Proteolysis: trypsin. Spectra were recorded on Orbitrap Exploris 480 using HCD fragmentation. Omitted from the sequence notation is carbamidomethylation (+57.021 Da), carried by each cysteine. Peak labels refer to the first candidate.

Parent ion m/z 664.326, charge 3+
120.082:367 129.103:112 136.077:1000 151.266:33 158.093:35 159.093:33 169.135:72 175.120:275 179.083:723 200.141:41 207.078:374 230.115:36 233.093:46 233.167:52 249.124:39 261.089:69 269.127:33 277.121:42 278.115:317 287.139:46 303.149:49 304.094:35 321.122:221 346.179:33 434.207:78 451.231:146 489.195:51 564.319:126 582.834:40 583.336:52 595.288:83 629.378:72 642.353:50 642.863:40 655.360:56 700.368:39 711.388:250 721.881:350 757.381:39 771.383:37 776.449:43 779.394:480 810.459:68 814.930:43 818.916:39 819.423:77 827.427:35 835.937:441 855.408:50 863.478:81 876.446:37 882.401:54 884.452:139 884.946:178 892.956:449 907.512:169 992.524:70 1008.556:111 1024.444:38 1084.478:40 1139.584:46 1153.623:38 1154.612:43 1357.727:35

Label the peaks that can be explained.
y1 at 175.120; y3 at 451.231; y4 at 564.319; y5 at 711.388; y6 at 810.459; y7 at 907.512; y8 at 1008.556; y9(2+) at 582.834; y11(2+) at 721.881; y12(2+) at 779.394; y13(2+) at 835.937; y14(2+) at 892.956; b1 at 207.078; b2 at 321.122; b3 at 434.207; b8 at 1084.478; y1-NH3 at 158.093; y2-NH3 at 287.139; y10-H2O(2+) at 655.360; y13-NH3(2+) at 827.427; y14-NH3(2+) at 884.452; b2-NH3 at 304.094; a1 at 179.083; int. FE-CO at 249.124; int. FE at 277.121; imm. F at 120.082; imm. Y at 136.077; y9(2+)+i at 583.336

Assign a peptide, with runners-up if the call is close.
(carb)-YNLDDYRTPVFIFER
Chance of being right: 0.85